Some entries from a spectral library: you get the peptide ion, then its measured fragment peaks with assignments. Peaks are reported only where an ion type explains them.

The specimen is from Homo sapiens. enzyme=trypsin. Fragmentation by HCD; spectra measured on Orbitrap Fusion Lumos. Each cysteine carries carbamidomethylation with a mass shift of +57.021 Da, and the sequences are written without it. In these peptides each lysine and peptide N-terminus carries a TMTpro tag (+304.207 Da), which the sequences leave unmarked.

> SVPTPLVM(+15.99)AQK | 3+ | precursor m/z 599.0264
- (183.149, 27) [int PL-CO]
- (211.144, 23) [int PL]
- (247.111, 11) [int VM(+15.99)]
- (305.214, 14) [cleaved tag]
- (310.212, 12) [int PLV]
- (392.246, 22) [b1]
- (451.320, 100) [y1]
- (457.248, 9) [int PLVM(+15.99)]
- (463.320, 10) [a2]
- (473.304, 10) [b2-H2O]
- (491.314, 93) [b2]
- (562.352, 23) [y2-NH3]
- (579.378, 52) [y2]
- (650.416, 64) [y3]
- (661.420, 10) [a4]
- (671.405, 58) [b4-H2O]
- (689.415, 100) [b4]
- (733.452, 28) [y4-CH4SO]
- (797.451, 21) [y4]
- (832.521, 8) [y5-CH4SO]
- (871.556, 10) [a6]
- (896.519, 7) [y5]
- (899.552, 34) [b6]
- (900.554, 38) [b6 isotope]
- (998.621, 8) [b7]
Certainty: 99%

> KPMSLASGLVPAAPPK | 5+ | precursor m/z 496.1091
- (141.102, 18) [int PA-CO]
- (169.097, 30) [int PA]
- (240.134, 26) [int PAA]
- (258.145, 6) [int SGL]
- (268.165, 2) [int VPA]
- (274.690, 33) [y2++]
- (305.214, 4) [cleaved tag]
- (323.217, 96) [y3++]
- (329.182, 3) [int LASG]
- (337.187, 2) [int PAAP]
- (339.203, 3) [int VPAA]
- (358.735, 2) [y4++]
- (369.262, 37) [b1++]
- (442.780, 5) [y6++]
- (451.320, 29) [y1]
- (483.308, 17) [b3++]
- (517.819, 27) [b4-H2O++]
- (526.825, 53) [b4++]
- (548.373, 100) [y2]
- (574.361, 4) [b5-H2O++]
- (583.367, 38) [b5++]
- (618.885, 22) [b6++]
- (645.426, 34) [y3]
- (653.397, 2) [b7-H2O++]
- (662.402, 10) [b7++]
- (681.907, 20) [b8-H2O++]
- (690.912, 79) [b8++]
- (716.462, 4) [y4]
- (737.516, 6) [b1]
- (738.448, 10) [b9-H2O++]
- (747.454, 44) [b9++]
- (787.982, 5) [b10-H2O++]
- (788.484, 6) [b10-H2O++ isotope]
- (796.988, 14) [b10++]
- (884.551, 6) [y6]
Certainty: 99%

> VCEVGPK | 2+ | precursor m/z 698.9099
- (290.080, 4) [int CE]
- (305.214, 19) [cleaved tag]
- (376.288, 21) [a1]
- (389.148, 3) [int CEV]
- (404.283, 61) [b1]
- (451.320, 14) [y1]
- (536.319, 2) [a2]
- (548.373, 57) [y2]
- (564.314, 14) [b2]
- (605.395, 100) [y3]
- (665.361, 13) [a3]
- (689.906, 8) [precursor-H2O++]
- (693.357, 58) [b3]
- (704.463, 32) [y4]
- (764.430, 18) [a4]
- (792.425, 69) [b4]
- (815.497, 3) [y5-H2O]
- (833.506, 10) [y5]
- (849.446, 39) [b5]
- (946.499, 3) [b6]
- (975.523, 2) [y6-H2O]
- (976.514, 2) [y6-NH3]
- (993.536, 55) [y6]
Certainty: 99%

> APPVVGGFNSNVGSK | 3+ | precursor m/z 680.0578
- (120.081, 16) [imm. F]
- (202.082, 9) [int NS]
- (214.119, 7) [int NV]
- (262.119, 6) [int FN]
- (294.181, 3) [int PPV]
- (305.215, 4) [cleaved tag]
- (348.257, 4) [a1]
- (376.162, 5) [int GGFN]
- (376.252, 59) [b1]
- (393.250, 8) [int PPVV]
- (450.271, 3) [int PPVVG]
- (451.321, 18) [y1]
- (473.305, 9) [b2]
- (507.293, 4) [int PPVVGG]
- (538.353, 18) [y2]
- (577.363, 5) [y3-H2O]
- (595.374, 100) [y3]
- (641.431, 8) [a4]
- (669.426, 56) [b4]
- (694.442, 18) [y4]
- (768.494, 31) [b5]
- (808.485, 10) [y5]
- (825.516, 10) [b6]
- (878.490, 4) [y6-NH3]
- (882.537, 23) [b7]
- (895.517, 9) [y6]
- (992.533, 3) [y7-NH3]
- (1001.610, 3) [a8]
- (1009.559, 4) [y7]
- (1029.604, 11) [b8]
- (1143.648, 4) [b9]
Certainty: 99%